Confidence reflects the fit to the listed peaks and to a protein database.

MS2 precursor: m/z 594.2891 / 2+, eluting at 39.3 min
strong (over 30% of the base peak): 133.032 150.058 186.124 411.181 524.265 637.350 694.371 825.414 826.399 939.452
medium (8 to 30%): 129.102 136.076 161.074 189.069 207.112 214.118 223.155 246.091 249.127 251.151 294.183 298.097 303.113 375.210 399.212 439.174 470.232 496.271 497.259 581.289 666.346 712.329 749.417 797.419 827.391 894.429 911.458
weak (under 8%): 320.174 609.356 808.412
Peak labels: 150.058 is y1 +M; 249.127 is y2 +V; 411.181 is b3 +LC[Carbamidomethyl]H; 524.265 is b4 +L; 637.350 is b5 +L; 694.371 is b6 +G; 825.414 is b7 +M; 939.452 is b8 +N; 470.232 is b8^2; 496.271 is a4; 609.356 is a5; 797.419 is a7; 911.458 is a8; 161.074 is internal GM-28; 186.124 is internal NV-28; 189.069 is internal GM; 214.118 is internal NV; 223.155 is internal HL-28; 246.091 is internal MN; 251.151 is internal HL; 298.097 is internal C[Carbamidomethyl]H; 303.113 is internal GMN
Proposed sequence: LC[Carbamidomethyl]HLLGMNVM
How sure: high
Precursor mass error: -2.1 ppm | Intensity explained: 72% | Bonds covered: 7 of 9 | From protein: Myosin-10 (MYH10, P35580) | Protein's organism: Homo sapiens | Cleavage: one end was not made by the enzyme

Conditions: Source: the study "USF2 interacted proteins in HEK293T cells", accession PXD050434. The sample analysed here came from Homo sapiens. Sample details: strain: HEK293T; material: cells; genotype: overexpression of GFP-USF2; treatment: GFP-Trap pull-down (bait GFP-USF2); extract: GFP-Trap eluate. Digestion protease: trypsin. Which instrument and fragmentation? Orbitrap Exploris 240 and HCD.